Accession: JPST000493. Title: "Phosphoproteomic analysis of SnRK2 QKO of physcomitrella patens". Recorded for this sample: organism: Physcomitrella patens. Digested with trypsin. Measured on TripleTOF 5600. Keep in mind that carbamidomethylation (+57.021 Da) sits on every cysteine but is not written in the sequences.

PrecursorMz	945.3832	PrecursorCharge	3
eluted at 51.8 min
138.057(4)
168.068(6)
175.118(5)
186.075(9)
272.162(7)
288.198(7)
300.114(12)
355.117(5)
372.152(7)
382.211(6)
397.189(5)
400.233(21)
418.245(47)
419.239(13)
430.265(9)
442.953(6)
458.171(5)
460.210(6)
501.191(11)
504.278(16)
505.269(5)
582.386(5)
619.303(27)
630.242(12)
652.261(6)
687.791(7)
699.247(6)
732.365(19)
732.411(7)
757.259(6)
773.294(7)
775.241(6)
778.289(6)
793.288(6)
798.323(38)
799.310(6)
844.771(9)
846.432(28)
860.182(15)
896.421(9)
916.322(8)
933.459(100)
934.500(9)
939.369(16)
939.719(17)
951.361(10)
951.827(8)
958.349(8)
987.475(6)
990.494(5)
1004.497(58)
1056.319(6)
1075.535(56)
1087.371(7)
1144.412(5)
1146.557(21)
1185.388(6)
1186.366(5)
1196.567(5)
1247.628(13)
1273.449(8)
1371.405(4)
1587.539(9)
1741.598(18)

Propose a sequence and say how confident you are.
NQEEES[Phospho]VCEGESETAAASNLDSELR - 90%; or NQEEESVCEGES[Phospho]ETAAASNLDSELR - 5%
The peaks do not settle the modification site.

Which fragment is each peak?
y1 (175.118), y2 (288.198), b3 (372.152), b4 (501.191), y4 (504.278), y5 (619.303), b5 (630.242), b6-98 (699.247), y14^2+ (732.365), b7-98 (798.323), y7 (846.432), y8 (933.459), p-18^3+ (939.369), p-17^3+ (939.719), b8-98 (958.349), y9-17 (987.475), y9 (1004.497), b8 (1056.319), y10 (1075.535), b10-98 (1144.412), y11 (1146.557), b9 (1185.388), y12 (1247.628), b11-98 (1273.449), b13 (1587.539), b15-18 (1741.598)

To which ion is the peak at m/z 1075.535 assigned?
The peak at m/z 1075.535 is y10: the last 10 residues (AASNLDSELR), charge 1+.

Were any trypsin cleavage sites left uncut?
Zero.